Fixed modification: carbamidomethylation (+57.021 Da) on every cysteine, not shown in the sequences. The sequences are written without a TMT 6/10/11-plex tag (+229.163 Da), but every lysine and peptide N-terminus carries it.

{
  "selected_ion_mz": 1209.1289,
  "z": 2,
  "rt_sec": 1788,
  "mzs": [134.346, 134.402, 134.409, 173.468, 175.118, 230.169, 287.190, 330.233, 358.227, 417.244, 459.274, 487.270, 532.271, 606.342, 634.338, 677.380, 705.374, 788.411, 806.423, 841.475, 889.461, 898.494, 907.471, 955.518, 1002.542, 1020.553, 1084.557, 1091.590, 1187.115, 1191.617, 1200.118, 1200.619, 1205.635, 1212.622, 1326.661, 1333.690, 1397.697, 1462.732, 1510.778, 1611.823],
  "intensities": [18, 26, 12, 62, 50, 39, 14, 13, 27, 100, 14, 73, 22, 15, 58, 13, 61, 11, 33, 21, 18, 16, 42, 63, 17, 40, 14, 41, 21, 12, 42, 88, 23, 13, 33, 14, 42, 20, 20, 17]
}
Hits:
- GAEFATTLANQEGGPLVDLER [0.99]
Modifications: only the fixed ones
Elemental formula: C102[13C]4H170N27[15N]O36
Share of listed intensity explained: 88%
Neutral mass: 2416.243 Da
Interpreted peaks:
175.118: y1
417.244: y3
532.271: y4
841.475: y7
898.494: y8
955.518: y9
1084.557: y10
1212.622: y11
1326.661: y12
1397.697: y13
1510.778: y14
1611.823: y15
287.190: b1
358.227: b2
487.270: b3
634.338: b4
705.374: b5
806.423: b6
907.471: b7
1020.553: b8
1091.590: b9
1205.635: b10
1333.690: b11
1462.732: b12
788.411: b6-H2O
889.461: b7-H2O
1002.542: b8-H2O
330.233: a2
459.274: a3
606.342: a4
677.380: a5
1200.118: precursor-H2O++
1200.619: precursor-NH3++
230.169: tag ion

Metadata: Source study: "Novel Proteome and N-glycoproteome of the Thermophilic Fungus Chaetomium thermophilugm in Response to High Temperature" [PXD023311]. Source species: Thermochaetoides thermophila. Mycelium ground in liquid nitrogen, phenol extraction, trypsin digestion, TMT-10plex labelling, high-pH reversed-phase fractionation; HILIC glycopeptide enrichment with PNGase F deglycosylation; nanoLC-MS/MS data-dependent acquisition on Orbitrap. Sample details: strain: CGMCC 3.17990; material: mycelium; medium: CCM medium; time: 3 days growth; temperature: 30, 50 and 55 °C mixed in one TMT set; fraction: 11. Cleavage enzyme: trypsin. Note that the data were acquired on Q Exactive Plus with HCD fragmentation.